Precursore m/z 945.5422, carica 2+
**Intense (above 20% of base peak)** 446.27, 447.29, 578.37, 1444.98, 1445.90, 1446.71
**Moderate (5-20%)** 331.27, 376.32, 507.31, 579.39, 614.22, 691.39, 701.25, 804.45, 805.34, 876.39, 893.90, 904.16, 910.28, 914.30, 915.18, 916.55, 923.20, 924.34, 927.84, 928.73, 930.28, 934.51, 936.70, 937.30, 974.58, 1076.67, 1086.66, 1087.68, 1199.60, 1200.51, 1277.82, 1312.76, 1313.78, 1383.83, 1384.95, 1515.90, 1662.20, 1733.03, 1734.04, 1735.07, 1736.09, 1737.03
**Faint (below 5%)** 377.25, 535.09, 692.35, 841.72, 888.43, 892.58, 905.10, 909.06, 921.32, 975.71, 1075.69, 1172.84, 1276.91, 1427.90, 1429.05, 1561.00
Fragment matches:
y1 376.32
y2 507.31
y3 578.37
y4 691.39
y5 804.45
y6 974.58
y7 1075.69
y9 1276.91
y11 1444.98
b1 331.27
b2 446.27
b4 614.22
b5 701.25
b7 916.55
b8 1086.66
b9 1199.60
b10 1312.76
b11 1383.83
y8-NH3 1172.84
y11-NH3 1427.90
a7 888.43
precursor-H2O^2 936.70
b2 M+1 447.29
y3 M+1 579.39
y4 M+1 692.35
y5 M+1 805.34
y6 M+1 975.71
ID: (+229.16)-TDPASNTK(+42.01)LIAMK(+229.16)
Probability: 0.99
Precursor error: +0.0 ppm; Intensity explained: 47%; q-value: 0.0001; Protein: Nuclear receptor coactivator 2 (NCOA2, Q15596); Species: Homo sapiens; Measured neutral mass: 1889.070 Da

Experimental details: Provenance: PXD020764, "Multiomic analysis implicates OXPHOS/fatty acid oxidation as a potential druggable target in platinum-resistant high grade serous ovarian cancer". The sample under study is from Homo sapiens. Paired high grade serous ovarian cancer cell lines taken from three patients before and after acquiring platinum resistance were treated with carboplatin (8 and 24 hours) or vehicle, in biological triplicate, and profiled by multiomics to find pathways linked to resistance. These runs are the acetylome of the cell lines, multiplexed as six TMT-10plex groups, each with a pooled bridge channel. Recorded for this sample: material: cells; health: high grade serous ovarian cancer; extract: acetyl-lysine peptide enrichment (acetylome); multiplexed conditions: cell line pairs (platinum-sensitive and resistant), carboplatin 8 h, 24 h or vehicle, plus bridge channel. Digestion enzyme: trypsin. Fragmentation: CID; instrument: Orbitrap Fusion. The fragment scans are low resolution (about ±0.5 m/z).